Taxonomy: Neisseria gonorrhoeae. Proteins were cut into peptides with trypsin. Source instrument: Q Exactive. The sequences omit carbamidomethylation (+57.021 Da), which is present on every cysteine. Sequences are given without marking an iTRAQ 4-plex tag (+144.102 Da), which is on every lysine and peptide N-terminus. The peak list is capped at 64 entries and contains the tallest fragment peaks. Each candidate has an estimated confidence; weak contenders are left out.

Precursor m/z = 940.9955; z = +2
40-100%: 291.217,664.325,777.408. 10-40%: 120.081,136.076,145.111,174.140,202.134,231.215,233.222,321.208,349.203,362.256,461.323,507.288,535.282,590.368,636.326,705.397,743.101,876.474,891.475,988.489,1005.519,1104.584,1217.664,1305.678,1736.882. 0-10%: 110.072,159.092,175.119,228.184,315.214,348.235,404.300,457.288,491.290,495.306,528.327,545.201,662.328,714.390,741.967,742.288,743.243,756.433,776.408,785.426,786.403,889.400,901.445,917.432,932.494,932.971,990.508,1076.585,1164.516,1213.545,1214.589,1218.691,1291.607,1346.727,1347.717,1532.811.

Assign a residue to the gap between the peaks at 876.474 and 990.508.
The match is asparagine (N): gap 114.034, residue mass 114.043.

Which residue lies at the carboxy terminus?
Lysine, symbol K.

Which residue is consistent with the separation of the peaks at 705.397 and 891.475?
Difference 186.078, in line with tryptophan (W) (residue mass 186.079).

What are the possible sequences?
GFWEIVNWDEVAK (99%)

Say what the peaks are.
291.22 y1, 362.26 y2, 461.32 y3, 590.37 y4, 705.40 y5, 891.48 y6, 1005.52 y7, 1104.58 y8, 1217.66 y9, 1346.73 y10, 1532.81 y11, 202.13 b1, 349.20 b2, 535.28 b3, 664.33 b4, 777.41 b5, 876.47 b6, 990.51 b7, 1291.61 b9, 988.49 y7-NH3, 174.14 a1, 321.21 a2, 507.29 a3, 636.33 a4, 932.49 precursor-NH3(2+), 545.20 int. NWDE, 120.08 immonium F, 159.09 immonium W, 145.11 intact tag

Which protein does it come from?
Superoxide dismutase (Q9F4F5), residues 177 to 189; number of other genes with the same peptide: 3.

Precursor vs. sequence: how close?
Using the theoretical m/z of 940.9929, one obtains an error of +2.8 ppm.

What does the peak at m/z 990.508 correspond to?
Peak m/z 990.508 -> b7: the first 7 residues (GFWEIVN), charge 1+.